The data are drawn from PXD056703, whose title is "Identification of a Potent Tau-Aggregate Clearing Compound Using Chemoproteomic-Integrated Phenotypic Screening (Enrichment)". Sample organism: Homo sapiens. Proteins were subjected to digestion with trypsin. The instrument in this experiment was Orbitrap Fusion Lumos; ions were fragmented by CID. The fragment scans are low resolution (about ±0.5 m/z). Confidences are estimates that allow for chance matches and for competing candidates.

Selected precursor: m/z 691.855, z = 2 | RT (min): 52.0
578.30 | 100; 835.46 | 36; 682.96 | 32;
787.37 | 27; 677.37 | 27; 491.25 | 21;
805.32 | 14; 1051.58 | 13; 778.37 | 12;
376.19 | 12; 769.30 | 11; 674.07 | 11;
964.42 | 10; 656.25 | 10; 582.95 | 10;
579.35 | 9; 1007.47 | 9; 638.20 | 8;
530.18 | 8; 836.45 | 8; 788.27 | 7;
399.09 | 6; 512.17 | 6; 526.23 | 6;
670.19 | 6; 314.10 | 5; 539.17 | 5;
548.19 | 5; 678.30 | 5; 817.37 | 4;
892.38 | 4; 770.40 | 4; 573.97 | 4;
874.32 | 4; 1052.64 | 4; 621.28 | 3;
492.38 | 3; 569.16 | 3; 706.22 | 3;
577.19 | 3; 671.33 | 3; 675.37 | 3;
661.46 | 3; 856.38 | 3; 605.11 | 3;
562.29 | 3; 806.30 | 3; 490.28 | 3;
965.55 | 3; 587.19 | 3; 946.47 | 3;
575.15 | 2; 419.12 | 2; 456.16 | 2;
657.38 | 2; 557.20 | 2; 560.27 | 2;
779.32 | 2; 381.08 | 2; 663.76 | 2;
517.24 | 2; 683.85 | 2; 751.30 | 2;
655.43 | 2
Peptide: MSISEGTVSDK[TMT6plex]
Estimated probability: 0.99
Mods: a TMT 6/10/11-plex tag on K11; Monoisotopic mass: 1381.6962 Da; Share of listed intensity explained: 77%; Backbone bonds with an ion: 9 of 10; Organism: Homo sapiens; Neutral mass: 1381.695 Da; Order not fixed by the main ion series: M1-S2
Assigned peaks: 376.19 y1; 491.25 y2; 578.30 y3; 677.37 y4; 778.37 y5; 835.46 y6; 964.42 y7; 1051.58 y8; 526.23 y8++; 582.95 y9++; 419.12 b4; 548.19 b5; 706.22 b7; 805.32 b8; 892.38 b9; 1007.47 b10; 560.27 y3-H2O; 817.37 y6-H2O; 946.47 y7-H2O; 314.10 b3-H2O; 530.18 b5-H2O; 587.19 b6-H2O; 787.37 b8-H2O; 874.32 b9-H2O; 577.19 a6; 682.96 precursor-H2O++; 492.38 y2 M+1; 579.35 y3 M+1; 779.32 y5 M+1; 788.27 b8-H2O M+1; 806.30 b8 M+1; 836.45 y6 M+1; 965.55 y7 M+1; 1052.64 y8 M+1